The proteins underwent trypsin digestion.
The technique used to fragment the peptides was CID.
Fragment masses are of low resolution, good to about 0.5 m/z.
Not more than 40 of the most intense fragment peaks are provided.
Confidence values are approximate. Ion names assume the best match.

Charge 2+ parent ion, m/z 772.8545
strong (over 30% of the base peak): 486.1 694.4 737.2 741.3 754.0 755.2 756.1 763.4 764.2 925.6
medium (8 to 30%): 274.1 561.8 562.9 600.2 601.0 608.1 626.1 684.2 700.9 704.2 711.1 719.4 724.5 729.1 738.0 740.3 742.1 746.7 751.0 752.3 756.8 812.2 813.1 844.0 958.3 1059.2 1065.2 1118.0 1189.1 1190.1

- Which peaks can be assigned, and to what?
  274.1: y2 +VR, 486.1: y4 +PD, 600.2: y5 +N, 729.1: y6 +E, 844.0: y7 +D, 958.3: y8 +N, 1118.0: y9 +C(cam), 1189.1: y10 +A, 700.9: b6, 1059.2: b9 +DEN, 711.1: y6-H2O, 684.2: b6-NH3, 763.4: precursor-H2O^2, 1190.1: y10 13C

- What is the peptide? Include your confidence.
  1. LLEAC(cam)NDENPDVR, probability 0.99